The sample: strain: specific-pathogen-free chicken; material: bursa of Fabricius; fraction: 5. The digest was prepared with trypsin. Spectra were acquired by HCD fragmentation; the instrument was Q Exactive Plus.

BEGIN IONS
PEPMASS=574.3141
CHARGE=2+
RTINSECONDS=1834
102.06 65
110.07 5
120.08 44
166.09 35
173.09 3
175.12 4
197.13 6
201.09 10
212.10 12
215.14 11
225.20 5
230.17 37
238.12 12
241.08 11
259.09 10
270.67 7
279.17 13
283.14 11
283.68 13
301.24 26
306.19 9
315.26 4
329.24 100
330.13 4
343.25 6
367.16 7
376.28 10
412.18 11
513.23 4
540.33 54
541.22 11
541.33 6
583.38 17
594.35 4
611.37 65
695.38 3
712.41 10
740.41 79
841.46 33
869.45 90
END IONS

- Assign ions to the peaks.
  102.06 → E immonium
120.08 → F immonium
166.09 → y1
173.09 → AE-CO internal
201.09 → AE internal
212.10 → PN internal
230.17 → cleaved tag
241.08 → EE-H2O internal
259.09 → EE internal
279.17 → y2
283.14 → PNA internal
301.24 → a1
329.24 → b1
330.13 → AEE internal
412.18 → PNAE internal
540.33 → b3
541.22 → PNAEE internal
583.38 → a4
594.35 → b4-NH3
611.37 → b4
712.41 → a5
740.41 → b5
841.46 → a6
869.45 → b6

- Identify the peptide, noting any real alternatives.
  (tmt)-VPNAEELF
Posterior probability: 99%
Other contenders: none found

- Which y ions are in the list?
  y1 and y2.

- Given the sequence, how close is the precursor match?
  The theoretical value, m/z 574.3135, yields a relative error of +1.1 ppm.

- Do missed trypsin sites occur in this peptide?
  None.

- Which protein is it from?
  Probable threonine--tRNA ligase, cytoplasmic (TARS2, A0A8V1AKI4), residues 685 to 692.